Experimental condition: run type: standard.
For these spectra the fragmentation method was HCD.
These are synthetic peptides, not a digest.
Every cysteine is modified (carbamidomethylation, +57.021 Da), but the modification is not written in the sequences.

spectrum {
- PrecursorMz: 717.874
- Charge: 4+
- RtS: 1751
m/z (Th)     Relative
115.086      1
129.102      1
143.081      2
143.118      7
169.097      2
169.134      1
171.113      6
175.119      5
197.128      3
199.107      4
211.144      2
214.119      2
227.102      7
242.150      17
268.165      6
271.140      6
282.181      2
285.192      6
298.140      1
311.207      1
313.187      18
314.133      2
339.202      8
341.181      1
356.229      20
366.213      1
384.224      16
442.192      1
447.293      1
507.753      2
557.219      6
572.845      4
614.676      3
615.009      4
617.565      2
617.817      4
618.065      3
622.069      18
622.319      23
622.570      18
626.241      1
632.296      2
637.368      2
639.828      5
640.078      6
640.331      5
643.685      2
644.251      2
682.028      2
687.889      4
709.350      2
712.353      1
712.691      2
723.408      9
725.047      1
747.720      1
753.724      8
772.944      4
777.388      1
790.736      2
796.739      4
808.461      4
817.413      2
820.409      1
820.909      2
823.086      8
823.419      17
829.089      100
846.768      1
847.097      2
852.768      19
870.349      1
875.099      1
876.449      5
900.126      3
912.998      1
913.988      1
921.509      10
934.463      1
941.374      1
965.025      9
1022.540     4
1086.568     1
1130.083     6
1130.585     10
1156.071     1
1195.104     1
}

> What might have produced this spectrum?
{"GLAAAPESQDSPEAVATEHNPVRPLRR": 0.99}

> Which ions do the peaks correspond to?
AA-CO internal	115.086
AA internal	143.081
a2	143.118
AP internal	169.097
PV-CO internal	169.134
b2	171.113
y1	175.119
PV internal	197.128
PE-CO internal	199.107
PL internal	211.144
AAA internal	214.119
PE internal	227.102
b3	242.150
a4	285.192
APE internal	298.140
b4	313.187
PES internal	314.133
a5	356.229
b5-H2O	366.213
b5	384.224
PESQ internal	442.192
y7 2+	447.293
PESQD internal	557.219
y9 2+	572.845
y16 3+	614.676
y16 3+ isotope	615.009
y10 2+	637.368
y17 3+	643.685
PESQDS internal	644.251
y18 3+	682.028
y11 2+	687.889
y12 2+	723.408
y20 3+	753.724
y13 2+	772.944
y21 3+	796.739
y14 2+	808.461
y22 3+	829.089
y23 3+	852.768
y24 3+	876.449
y25 3+	900.126
y16-NH3 2+	912.998
y16 2+	921.509
y17 2+	965.025
y18 2+	1022.540
y19 2+	1086.568
y20 2+	1130.083
y20 2+ isotope	1130.585